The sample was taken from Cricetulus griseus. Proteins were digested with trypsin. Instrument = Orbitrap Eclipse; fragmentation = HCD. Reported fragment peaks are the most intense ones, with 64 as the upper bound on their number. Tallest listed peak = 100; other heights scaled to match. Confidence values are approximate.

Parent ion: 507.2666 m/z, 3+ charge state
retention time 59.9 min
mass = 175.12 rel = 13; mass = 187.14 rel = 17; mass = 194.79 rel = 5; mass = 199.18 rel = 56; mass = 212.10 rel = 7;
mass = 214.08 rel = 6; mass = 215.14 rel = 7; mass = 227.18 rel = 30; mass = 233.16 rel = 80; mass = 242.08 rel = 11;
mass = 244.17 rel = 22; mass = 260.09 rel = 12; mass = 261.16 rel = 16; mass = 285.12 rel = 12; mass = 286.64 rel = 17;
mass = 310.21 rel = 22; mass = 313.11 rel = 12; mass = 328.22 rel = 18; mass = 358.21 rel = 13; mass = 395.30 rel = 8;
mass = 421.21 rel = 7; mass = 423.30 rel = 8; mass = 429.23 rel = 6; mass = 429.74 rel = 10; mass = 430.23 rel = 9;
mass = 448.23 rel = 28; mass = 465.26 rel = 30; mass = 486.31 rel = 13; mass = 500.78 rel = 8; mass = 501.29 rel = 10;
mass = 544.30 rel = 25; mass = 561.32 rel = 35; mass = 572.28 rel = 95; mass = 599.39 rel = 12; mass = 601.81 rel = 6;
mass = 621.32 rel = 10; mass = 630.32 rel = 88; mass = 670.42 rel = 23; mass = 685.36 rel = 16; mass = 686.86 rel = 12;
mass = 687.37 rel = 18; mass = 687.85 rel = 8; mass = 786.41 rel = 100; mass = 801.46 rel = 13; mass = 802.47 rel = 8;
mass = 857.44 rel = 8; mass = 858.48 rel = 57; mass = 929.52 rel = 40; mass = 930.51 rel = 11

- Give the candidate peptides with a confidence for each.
  FLGDSAAGMAIKNPK
Chance of being right: 99%

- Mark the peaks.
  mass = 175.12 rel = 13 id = n/a; mass = 187.14 rel = 17 id = n/a; mass = 194.79 rel = 5 id = n/a; mass = 199.18 rel = 56 id = n/a; mass = 212.10 rel = 7 id = internal NP;
mass = 214.08 rel = 6 id = n/a; mass = 215.14 rel = 7 id = n/a; mass = 227.18 rel = 30 id = n/a; mass = 233.16 rel = 80 id = a2; mass = 242.08 rel = 11 id = internal GDS-H2O;
mass = 244.17 rel = 22 id = y2; mass = 260.09 rel = 12 id = internal GDS; mass = 261.16 rel = 16 id = b2; mass = 285.12 rel = 12 id = n/a; mass = 286.64 rel = 17 id = n/a;
mass = 310.21 rel = 22 id = n/a; mass = 313.11 rel = 12 id = n/a; mass = 328.22 rel = 18 id = n/a; mass = 358.21 rel = 13 id = y3; mass = 395.30 rel = 8 id = n/a;
mass = 421.21 rel = 7 id = n/a; mass = 423.30 rel = 8 id = n/a; mass = 429.23 rel = 6 id = n/a; mass = 429.74 rel = 10 id = n/a; mass = 430.23 rel = 9 id = n/a;
mass = 448.23 rel = 28 id = n/a; mass = 465.26 rel = 30 id = y9^2; mass = 486.31 rel = 13 id = y4; mass = 500.78 rel = 8 id = y10^2; mass = 501.29 rel = 10 id = y10^2 isotope;
mass = 544.30 rel = 25 id = y11^2; mass = 561.32 rel = 35 id = n/a; mass = 572.28 rel = 95 id = n/a; mass = 599.39 rel = 12 id = y5; mass = 601.81 rel = 6 id = y12^2;
mass = 621.32 rel = 10 id = y13-H2O^2; mass = 630.32 rel = 88 id = y13^2; mass = 670.42 rel = 23 id = y6; mass = 685.36 rel = 16 id = n/a; mass = 686.86 rel = 12 id = y14^2;
mass = 687.37 rel = 18 id = y14^2 isotope; mass = 687.85 rel = 8 id = n/a; mass = 786.41 rel = 100 id = n/a; mass = 801.46 rel = 13 id = y7; mass = 802.47 rel = 8 id = n/a;
mass = 857.44 rel = 8 id = n/a; mass = 858.48 rel = 57 id = y8; mass = 929.52 rel = 40 id = y9; mass = 930.51 rel = 11 id = n/a